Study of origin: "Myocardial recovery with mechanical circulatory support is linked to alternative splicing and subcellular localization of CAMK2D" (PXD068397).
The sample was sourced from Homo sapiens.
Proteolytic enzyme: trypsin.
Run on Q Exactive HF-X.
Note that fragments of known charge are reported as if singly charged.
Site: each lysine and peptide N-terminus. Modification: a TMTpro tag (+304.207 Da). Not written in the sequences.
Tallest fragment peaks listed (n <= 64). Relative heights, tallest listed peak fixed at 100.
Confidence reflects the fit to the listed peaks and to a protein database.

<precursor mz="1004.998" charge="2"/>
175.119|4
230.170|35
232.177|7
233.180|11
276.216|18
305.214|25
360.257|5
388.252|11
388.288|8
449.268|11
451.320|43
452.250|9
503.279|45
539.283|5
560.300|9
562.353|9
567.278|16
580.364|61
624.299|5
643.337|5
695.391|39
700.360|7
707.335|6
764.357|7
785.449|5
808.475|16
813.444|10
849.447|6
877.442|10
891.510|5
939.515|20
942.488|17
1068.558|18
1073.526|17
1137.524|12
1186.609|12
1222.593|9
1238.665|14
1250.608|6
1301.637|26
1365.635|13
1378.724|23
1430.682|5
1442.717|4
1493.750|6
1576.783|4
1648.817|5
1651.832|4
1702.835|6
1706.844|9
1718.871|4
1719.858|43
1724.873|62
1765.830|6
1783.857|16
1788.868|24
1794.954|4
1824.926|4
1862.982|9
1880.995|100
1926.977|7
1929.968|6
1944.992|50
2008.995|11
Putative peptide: M[+15.9949]DGM[+15.9949]GIEMIDEK
Assignment confidence: secure, 99%
Not ruled out: none close
Theoretical neutral mass: 2007.9812 Da
Bonds covered: 10 of 11
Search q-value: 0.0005
From protein: Laminin subunit alpha-2 (LAMA2, P24043)
Protein positions: 2985-2996
Taxon: Homo sapiens
Observed mass: 2007.981 Da
Order not shown by the fragments: G5-I6
What each peak is: 305.214 [whole tag], 451.320 [y1+], 452.250 [b1+], 503.279 [b2-CH4SO+], 539.283 [a2+], 560.300 [b3-CH4SO+], 562.353 [y2-H2O+], 567.278 [b2+], 580.364 [y2+], 624.299 [b3+], 695.391 [y3+], 707.335 [b4-CH4SO+], 764.357 [b5-CH4SO+], 808.475 [y4+], 877.442 [b6-CH4SO+], 939.515 [y5+], 1068.558 [y6+], 1137.524 [b8-CH4SO+], 1238.665 [y8+], 1250.608 [b9-CH4SO+], 1365.635 [b10-CH4SO+], 1378.724 [y10-CH4SO+], 1442.717 [y10+], 1493.750 [y11-CH4SO+], 2008.995 [precursor+]